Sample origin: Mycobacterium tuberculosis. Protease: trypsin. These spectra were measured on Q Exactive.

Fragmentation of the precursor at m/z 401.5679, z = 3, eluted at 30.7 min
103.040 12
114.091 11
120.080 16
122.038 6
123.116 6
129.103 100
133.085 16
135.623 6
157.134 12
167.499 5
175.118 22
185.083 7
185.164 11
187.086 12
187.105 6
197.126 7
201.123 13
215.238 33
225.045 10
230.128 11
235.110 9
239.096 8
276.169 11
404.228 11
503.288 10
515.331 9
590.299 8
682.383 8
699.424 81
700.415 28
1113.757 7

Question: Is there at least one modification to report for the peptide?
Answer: None to report.

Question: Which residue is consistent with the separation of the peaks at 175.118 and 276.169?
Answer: Delta = 101.051; match: threonine (T) (residue mass 101.048).

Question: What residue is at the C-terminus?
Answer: Arginine [R].

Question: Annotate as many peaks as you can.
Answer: y1 = 175.12, y2 = 276.17, y3 = 404.23, y4 = 503.29, y6 = 699.42, b6 = 700.42, b6-H2O = 682.38, a2 = 201.12, imm F = 120.08

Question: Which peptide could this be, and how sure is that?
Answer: LDFKPVVQTR, probability 99%

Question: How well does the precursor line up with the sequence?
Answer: The error is 0.0 ppm relative to the theoretical m/z of 401.5679.

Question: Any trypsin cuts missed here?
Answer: Missed cleavages: none.

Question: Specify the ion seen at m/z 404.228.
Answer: At m/z 404.228: y3, corresponding to the last 3 residues (QTR), charge 1+.